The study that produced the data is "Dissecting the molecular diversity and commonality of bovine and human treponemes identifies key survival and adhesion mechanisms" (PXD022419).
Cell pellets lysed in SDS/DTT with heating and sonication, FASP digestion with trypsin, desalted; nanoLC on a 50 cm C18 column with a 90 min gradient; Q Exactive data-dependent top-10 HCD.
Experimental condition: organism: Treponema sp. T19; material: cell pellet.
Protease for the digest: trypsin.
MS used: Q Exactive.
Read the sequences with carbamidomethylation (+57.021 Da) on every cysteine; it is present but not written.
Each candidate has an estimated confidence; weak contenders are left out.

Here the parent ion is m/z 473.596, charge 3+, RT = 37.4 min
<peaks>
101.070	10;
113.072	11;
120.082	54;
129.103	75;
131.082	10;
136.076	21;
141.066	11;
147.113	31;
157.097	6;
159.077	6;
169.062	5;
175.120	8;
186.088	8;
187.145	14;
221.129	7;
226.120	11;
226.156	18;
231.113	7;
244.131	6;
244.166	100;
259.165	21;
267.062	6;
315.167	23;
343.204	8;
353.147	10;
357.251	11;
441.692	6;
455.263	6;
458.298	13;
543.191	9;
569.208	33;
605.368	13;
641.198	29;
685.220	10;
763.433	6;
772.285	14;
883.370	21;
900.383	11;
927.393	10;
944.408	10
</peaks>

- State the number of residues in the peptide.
  Residues: 13.

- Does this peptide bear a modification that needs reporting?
  No modifications to list.

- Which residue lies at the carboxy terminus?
  K = lysine.

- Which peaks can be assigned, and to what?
  147.113 is y1 +K | 244.166 is y2 +P | 357.251 is y3 +L | 458.298 is y4 +T | 605.368 is y5 +F | 763.433 is y7 +GT | 186.088 is b2 +NA | 129.103 is y1-H2O | 226.156 is y2-H2O | 169.062 is b2-NH3 | 315.167 is ADK internal | 101.070 is immonium Q | 120.082 is immonium F

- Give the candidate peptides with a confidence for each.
  - NADKVQGTFTLPK (almost certain)

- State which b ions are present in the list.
  b2.

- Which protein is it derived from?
  Uncharacterized protein (HMPREF9195_02259, A0AA87NP08, Treponema medium), residues 55 to 67.